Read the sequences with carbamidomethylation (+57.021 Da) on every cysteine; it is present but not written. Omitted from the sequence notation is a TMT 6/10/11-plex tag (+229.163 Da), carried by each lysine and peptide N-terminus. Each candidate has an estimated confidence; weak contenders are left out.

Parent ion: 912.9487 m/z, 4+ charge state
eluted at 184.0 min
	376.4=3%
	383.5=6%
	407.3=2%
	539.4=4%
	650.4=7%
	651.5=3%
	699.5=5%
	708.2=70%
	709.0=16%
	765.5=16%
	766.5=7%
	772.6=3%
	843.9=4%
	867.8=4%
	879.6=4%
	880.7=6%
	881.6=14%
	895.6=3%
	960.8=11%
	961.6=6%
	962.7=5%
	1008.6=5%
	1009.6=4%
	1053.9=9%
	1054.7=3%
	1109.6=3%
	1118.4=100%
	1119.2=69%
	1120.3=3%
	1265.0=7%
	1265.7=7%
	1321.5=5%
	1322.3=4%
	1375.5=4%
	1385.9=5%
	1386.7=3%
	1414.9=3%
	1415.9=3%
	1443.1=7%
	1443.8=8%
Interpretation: KPEDWDEEMDGEWEPPVIQ(deam)NPEYK (low, 45%); else KPEDWDEEMDGEWEPPVIQN(deam)PEYK (low, 45%)
Protein: Calreticulin (CALR, P27797); Position in protein: 249-272; Observed mass: 3647.766 Da
Explained peaks (first sequence): 1118.4 (b14(2+)), 708.2 (y10(2+)), 765.5 (y4), 960.8 (b12(2+)), 1053.9 (b13(2+)), 766.5 (y4 13C), 1265.0 (b17(2+)), 650.4 (y3-H2O), 383.5 (y4(2+)), 1008.6 (y6), 1385.9 (b19(2+)), 539.4 (y2), 1009.6 (y6 13C), 879.6 (y5), 1414.9 (y10), 1415.9 (y10 13C), 772.6 (y11(2+)), 376.4 (y1), 407.3 (b3(2+))

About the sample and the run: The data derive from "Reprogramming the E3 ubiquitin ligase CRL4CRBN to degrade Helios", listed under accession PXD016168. Sample species: Homo sapiens. Sample conditions: run type: fraction series; strain: Jurkat; material: cells; health: T-cell acute lymphoblastic leukemia cell line; time: 4 hours; tmt channels: vehicle (DMSO) x3, ALV1 1 µM, ALV2 1 µM; fraction: 13. Peptides were generated by digestion with trypsin. Tandem mass spectra were obtained on Orbitrap Fusion Lumos by means of CID fragmentation. Fragment tolerance: 0.5 m/z.